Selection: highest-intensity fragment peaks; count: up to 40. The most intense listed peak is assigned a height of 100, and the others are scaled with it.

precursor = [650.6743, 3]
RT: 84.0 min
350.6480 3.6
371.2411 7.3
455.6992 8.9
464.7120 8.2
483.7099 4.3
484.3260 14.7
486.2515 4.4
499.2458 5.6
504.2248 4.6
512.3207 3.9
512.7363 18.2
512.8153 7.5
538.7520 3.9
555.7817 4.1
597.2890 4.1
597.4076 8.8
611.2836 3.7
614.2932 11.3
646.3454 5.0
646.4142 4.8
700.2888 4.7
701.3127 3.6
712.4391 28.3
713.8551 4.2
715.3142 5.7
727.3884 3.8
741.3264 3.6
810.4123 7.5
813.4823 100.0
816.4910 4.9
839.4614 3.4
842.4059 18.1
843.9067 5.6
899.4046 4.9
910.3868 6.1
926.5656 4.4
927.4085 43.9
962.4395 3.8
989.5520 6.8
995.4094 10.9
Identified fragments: y3 +PVR 371.2411 | y4 +I 484.3260 | y5 +I 597.4076 | y6 +D 712.4391 | y7 +T 813.4823 | y8 +I 926.5656 | y9^2 +P 512.3207 | b5 700.2888 | b5^2 350.6480 | b7 +LN 927.4085 | b8^2 +P 512.7363 | b7-NH3 910.3868 | b7-NH3^2 455.6992 | b8-NH3^2 504.2248 | b10-NH3^2 611.2836
What it could be:
#1 WFDHNLNPITDIIPVR (confidence 90%)
Elemental formula: C91H136N24O24
Calculated mass: 1949.0159 Da
Intensity explained: 63%
Source protein: EGF-like domain-containing protein (EDS130_LOCUS2183, A0A813P8V3)
Residues whose order the peaks leave open: W1-N5, L6-N7, P14-R16

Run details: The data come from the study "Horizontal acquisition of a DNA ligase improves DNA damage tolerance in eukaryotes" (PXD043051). Sample origin: Adineta vaga. Sample details: material: whole animal soluble protein extract. Protease used: trypsin. Instrument: timsTOF Pro.